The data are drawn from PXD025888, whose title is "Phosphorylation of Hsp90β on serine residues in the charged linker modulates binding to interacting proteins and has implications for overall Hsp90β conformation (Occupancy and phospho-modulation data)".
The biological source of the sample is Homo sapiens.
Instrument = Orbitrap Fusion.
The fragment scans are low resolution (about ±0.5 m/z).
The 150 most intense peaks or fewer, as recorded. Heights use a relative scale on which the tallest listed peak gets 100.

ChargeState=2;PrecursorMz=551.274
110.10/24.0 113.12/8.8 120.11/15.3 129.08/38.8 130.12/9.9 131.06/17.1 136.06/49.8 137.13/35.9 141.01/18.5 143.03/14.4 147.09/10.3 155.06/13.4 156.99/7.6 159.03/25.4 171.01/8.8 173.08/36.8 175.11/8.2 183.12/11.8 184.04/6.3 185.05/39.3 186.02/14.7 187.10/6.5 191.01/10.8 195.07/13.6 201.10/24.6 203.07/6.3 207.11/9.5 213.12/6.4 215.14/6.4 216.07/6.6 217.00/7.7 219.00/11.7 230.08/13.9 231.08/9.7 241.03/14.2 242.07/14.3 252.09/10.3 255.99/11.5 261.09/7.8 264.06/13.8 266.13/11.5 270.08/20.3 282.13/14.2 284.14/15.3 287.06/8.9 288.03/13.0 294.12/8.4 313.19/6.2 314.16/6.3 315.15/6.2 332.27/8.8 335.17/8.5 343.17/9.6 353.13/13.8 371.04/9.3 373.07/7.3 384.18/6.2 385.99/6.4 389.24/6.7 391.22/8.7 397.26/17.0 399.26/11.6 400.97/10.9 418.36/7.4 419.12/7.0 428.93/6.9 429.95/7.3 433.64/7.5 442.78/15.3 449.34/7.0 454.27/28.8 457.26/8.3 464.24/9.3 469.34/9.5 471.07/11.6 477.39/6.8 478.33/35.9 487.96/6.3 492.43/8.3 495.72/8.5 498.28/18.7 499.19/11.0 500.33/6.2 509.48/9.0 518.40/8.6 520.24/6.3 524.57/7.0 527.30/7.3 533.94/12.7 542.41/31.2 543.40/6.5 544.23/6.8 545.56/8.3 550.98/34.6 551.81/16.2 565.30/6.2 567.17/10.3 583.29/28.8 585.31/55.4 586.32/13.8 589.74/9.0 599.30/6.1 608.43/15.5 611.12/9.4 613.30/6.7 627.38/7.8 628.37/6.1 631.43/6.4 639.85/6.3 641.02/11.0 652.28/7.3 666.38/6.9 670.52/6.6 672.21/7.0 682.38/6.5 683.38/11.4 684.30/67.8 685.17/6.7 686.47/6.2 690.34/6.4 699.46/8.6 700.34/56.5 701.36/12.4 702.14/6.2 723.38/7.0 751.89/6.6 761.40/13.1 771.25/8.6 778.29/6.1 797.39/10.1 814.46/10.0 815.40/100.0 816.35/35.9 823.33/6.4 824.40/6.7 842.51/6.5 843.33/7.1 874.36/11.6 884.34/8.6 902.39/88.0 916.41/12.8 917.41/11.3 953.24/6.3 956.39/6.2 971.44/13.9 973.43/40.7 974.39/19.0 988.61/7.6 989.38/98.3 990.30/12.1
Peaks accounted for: 815.40 -> y7, 700.34 -> y6, 585.31 -> y5, 973.43 -> y9, 185.05 -> y1, 129.08 -> b2, 816.35 -> y7 M+1, 542.41 -> parent-H2O 2+, 974.39 -> y9 M+1, 498.28 -> y4, 397.26 -> y3, 284.14 -> y2, 186.02 -> b3, 586.32 -> y5 M+1, 916.41 -> y8, 701.36 -> y6 M+1, 266.13 -> y2-H2O, 797.39 -> y7-H2O, 287.06 -> b4, 682.38 -> y6-H2O, 956.39 -> y9-NH3, 384.18 -> b5-H2O
ID: GAGTDDSTLVR[Label:13C(6)15N(4)]
How sure: secure, 99%
Runners-up: none in contention
Theoretical neutral mass: 1100.5337 Da
Bonds covered: 9 of 10
Protein: Annexin A7 (ANXA7, P20073)
Residues: 431-441
Precursor neutral mass: 1100.533 Da
Residues whose order the peaks leave open: G1-A2